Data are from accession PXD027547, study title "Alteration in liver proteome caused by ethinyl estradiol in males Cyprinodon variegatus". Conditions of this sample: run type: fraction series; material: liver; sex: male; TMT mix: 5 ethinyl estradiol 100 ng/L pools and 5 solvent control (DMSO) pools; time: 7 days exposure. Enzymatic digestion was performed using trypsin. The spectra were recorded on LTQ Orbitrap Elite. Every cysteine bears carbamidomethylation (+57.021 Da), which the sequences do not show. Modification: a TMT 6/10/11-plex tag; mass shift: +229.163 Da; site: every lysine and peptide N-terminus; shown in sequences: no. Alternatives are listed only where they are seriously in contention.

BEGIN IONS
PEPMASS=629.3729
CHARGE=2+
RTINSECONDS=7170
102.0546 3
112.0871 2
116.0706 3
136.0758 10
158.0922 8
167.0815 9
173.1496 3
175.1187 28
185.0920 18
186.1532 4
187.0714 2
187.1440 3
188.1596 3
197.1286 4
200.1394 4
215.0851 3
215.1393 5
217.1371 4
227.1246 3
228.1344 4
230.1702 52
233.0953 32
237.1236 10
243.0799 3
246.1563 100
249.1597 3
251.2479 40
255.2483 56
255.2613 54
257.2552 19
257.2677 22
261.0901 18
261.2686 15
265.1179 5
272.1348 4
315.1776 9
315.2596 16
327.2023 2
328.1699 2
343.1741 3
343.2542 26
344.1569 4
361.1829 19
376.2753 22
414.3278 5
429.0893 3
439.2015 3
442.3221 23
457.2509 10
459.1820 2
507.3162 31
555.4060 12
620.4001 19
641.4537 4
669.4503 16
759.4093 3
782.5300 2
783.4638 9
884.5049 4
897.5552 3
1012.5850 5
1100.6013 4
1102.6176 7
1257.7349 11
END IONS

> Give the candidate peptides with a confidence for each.
LVLNIDN(deam)AR
Estimated confidence: secure

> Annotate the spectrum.
112.0871 Imm-R-NH3
158.0922 y1-NH3
175.1187 y1
230.1702 intact tag
246.1563 y2
315.2596 a1
327.2023 VLN internal
343.1741 y3-H2O
343.2542 b1
344.1569 y3-NH3
361.1829 y3
414.3278 a2
442.3221 b2
459.1820 y4-NH3
555.4060 b3
641.4537 a4
669.4503 b4
782.5300 b5
897.5552 b6
1012.5850 b7
1257.7349 p

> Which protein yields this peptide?
Keratin 18a, tandem duplicate 1 (A0A3Q2DAG1), residues 156 to 164.

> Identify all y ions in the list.
y1, y2 and y3.